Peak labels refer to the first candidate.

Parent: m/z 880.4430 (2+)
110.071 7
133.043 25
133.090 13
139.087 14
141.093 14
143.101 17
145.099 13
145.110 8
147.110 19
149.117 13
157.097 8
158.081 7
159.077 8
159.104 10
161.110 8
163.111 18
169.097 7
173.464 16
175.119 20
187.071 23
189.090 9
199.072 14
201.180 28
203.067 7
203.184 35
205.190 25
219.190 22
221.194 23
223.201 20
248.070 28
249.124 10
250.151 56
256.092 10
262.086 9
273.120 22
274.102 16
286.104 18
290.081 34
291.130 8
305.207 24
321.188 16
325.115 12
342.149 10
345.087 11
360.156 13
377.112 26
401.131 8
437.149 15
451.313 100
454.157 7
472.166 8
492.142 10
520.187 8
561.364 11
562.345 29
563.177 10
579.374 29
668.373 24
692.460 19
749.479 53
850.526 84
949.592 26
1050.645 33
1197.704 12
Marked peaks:
451.313,y1 +K[+304.2054]
579.374,y2 +Q
692.460,y3 +L
749.479,y4 +G
850.526,y5 +T
949.592,y6 +V
1050.645,y7 +T
1197.704,y8 +F
187.071,b2 +AD
274.102,b3 +S
563.177,b5 +C[+57.0215]E
561.364,y2-H2O
562.345,y2-NH3
256.092,b3-H2O
159.077,a2
377.112,int SC[+57.0215]E
437.149,int C[+57.0215]EF
133.043,imm C(cam)
Top hit: ADSC[+57.0215]EFTVTGLQK[+304.2054]
Confidence: 99%
Chemical formula: C68[13C]7H122N19[15N]O26S | Precursor mass error: -2.9 ppm | Precursor neutral mass: 1758.871 Da

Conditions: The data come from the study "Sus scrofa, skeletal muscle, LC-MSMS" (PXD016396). organism=Sus scrofa domesticus. Sample details: run type: fraction series; strain: Duroc x Landrace x Large White crossbred; material: longissimus dorsi skeletal muscle; multiplexed diets: control (1.31% lysine), lysine deficiency (0.83% lysine), lysine rescue, pooled reference; fraction: 10. Digestion protease: trypsin. Mass spectrometer Orbitrap Fusion, fragmentation HCD.